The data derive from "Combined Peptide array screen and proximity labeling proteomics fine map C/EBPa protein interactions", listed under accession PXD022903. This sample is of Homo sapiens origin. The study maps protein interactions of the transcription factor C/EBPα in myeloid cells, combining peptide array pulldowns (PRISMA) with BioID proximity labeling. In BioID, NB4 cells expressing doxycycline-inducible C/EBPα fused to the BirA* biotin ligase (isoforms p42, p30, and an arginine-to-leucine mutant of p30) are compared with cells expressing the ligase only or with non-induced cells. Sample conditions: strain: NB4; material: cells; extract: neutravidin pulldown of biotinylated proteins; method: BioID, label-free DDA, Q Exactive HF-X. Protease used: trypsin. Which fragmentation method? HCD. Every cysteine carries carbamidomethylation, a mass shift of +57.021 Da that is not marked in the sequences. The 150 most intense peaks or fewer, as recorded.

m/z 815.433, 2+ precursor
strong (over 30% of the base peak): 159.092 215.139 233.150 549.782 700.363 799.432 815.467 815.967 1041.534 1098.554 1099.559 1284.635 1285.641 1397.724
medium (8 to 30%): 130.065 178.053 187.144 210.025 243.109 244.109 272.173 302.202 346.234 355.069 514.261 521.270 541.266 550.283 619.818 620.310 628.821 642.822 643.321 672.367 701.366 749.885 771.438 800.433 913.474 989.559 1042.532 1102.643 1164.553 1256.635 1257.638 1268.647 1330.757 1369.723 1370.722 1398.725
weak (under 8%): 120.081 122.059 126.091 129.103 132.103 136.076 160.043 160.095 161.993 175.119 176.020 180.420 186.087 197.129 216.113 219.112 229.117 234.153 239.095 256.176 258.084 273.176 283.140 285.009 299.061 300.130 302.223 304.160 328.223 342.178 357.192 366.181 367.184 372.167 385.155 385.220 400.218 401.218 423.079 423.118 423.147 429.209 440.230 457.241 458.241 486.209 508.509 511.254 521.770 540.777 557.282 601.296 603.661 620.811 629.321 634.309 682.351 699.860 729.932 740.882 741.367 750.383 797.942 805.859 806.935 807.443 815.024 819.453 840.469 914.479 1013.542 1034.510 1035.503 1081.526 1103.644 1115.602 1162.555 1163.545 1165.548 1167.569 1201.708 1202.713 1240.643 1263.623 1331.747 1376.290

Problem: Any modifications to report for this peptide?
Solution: Nope.

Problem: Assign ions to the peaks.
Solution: y1 +L (132.103), y2 +T (233.150), y3 +I (346.234), b2 +RV (256.176), b3 +E (385.220), b4 +E (514.261), b5 +S (601.296), b6 +V (700.363), b7 +V (799.432), b7^2 (400.218), b8 +N (913.474), b8^2 (457.241), b9 +Q (1041.534), b9^2 (521.270), b10 +G (1098.554), b10^2 (549.782), b11 +W (1284.635), b11^2 (642.822), b12 +I (1397.724), b13^2 +T (749.885), y2-H2O (215.139), y3-H2O (328.223), b6-H2O (682.351), b10-NH3 (1081.526), b10-H2O^2 (540.777), b10-NH3^2 (541.266), b11-NH3^2 (634.309), b13-H2O^2 (740.882), b13-NH3^2 (741.367), a6 (672.367), a7 (771.438), a9 (1013.542), a11 (1256.635), a12 (1369.723), int QG (186.087), int GW-CO (216.113), int VE (229.117), int NQ (243.109), int GW (244.109), int NQG (300.130), int VNQ (342.178), int GWI (357.192), int QGW (372.167), int WIT (401.218), int GWIT (458.241), int NQGW (486.209), immonium W (159.092), immonium W+i (160.095), y2+i (234.153), b9^2+i (521.770), b10^2+i (550.283), b11^2+i (643.321), b6+i (701.366), b13^2+i (750.383), b7+i (800.433), b8+i (914.479), b9+i (1042.532), b10+i (1099.559), a11+i (1257.638), b11+i (1285.641), a12+i (1370.722), b12+i (1398.725)

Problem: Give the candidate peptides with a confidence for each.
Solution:
1) RVEESVVNQGWITL | 99%

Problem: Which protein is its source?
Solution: Bifunctional ligase/repressor BirA (birA, P06709, Escherichia coli), residues 213 to 226.